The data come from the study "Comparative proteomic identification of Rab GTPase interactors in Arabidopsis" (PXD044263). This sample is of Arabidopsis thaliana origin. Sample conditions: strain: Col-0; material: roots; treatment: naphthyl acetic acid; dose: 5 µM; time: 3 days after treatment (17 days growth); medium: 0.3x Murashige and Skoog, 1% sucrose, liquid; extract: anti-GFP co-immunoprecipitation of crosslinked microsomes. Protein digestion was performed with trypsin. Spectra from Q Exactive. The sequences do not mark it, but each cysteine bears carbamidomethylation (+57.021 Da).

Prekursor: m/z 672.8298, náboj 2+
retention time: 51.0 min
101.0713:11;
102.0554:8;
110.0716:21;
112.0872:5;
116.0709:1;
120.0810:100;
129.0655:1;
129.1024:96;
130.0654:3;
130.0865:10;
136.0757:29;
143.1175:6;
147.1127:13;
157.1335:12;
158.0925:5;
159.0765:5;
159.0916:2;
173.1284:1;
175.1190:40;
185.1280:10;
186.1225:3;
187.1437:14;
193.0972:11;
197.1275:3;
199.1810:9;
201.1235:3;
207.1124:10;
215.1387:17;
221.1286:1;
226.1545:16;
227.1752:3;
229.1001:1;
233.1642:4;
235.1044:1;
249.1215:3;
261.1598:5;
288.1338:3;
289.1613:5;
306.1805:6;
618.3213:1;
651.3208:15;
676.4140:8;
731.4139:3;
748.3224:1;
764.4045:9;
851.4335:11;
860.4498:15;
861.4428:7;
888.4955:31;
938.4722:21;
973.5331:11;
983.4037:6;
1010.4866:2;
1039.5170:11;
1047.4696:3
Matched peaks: imm. Q 101.0713; imm. R-NH3 112.0872; imm. F 120.0810; y1-NH3 158.0925; b2 159.0765; y1 175.1190; b3-H2O 288.1338; y5 651.3208; y6 764.4045; y7 851.4335; y8 938.4722; y9 1039.5170
Putative peptide: ASFTSSLSNFQR
Probability correct: 99%
Formula: C58H89N17O20; Theoretical neutral mass: 1343.6470 Da; Mass error: -1.4 ppm; Explained intensity: 36%; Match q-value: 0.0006